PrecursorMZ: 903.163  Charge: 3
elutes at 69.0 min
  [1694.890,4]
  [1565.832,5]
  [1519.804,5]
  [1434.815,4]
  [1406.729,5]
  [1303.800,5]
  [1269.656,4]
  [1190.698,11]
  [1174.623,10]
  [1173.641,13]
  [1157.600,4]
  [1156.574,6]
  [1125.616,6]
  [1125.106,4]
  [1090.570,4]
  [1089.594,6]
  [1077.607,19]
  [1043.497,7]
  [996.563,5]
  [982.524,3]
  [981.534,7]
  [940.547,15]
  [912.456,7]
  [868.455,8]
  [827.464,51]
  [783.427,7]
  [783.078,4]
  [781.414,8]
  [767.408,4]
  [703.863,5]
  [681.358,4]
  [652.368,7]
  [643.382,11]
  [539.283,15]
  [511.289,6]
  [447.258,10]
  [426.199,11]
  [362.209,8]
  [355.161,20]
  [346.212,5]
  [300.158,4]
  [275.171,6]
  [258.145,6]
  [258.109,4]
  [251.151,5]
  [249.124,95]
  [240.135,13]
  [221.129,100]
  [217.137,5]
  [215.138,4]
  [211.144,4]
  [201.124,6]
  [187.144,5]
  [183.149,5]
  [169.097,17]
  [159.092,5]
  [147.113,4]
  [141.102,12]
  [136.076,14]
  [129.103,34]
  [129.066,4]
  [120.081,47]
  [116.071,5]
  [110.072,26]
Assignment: TFLPAADALLEMMILHLPSPVTAQK [99%]
Mods: none | Elemental formula: C124H203N29O34S2 | Matched intensity: 80% | Protein match: Elongation factor 2 (BJF96_g2398, A0A2J8CTE7) | Residues: 327-351 | Organism: Verticillium dahliae
Fragment assignments:
* 221.13 = a2
* 249.12 = b2
* 827.46 = y8
* 120.08 = Imm-F
* 129.10 = y1-H2O
* 110.07 = Imm-H
* 355.16 = internal PAAD
* 1077.61 = y10
* 169.10 = internal PA
* 940.55 = y9
* 539.28 = internal PAADAL
* 240.14 = internal PAA
* 1173.64 = y22(2+)
* 141.10 = internal PA-CO
* 643.38 = y6
* 1190.70 = y11
* 426.20 = internal PAADA
* 447.26 = y4
* 362.21 = b3
* 783.43 = y14(2+)
* 1089.59 = y20(2+)
* 258.15 = y2-NH3
* 201.12 = internal VT
* 1125.62 = y21(2+) isotope
* 275.17 = y2
* 1565.83 = y14
* 183.15 = internal LP-CO
* 251.15 = internal LH
* 996.56 = y18(2+)
* 346.21 = y3
* 1434.82 = y13
* 211.14 = internal LP
* 147.11 = y1
* 1694.89 = y15
* 1125.11 = y21(2+)
* 258.11 = internal AAD
* 300.16 = internal DAL

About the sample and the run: The proteins were cleaved with trypsin. Measured on Q Exactive (HCD).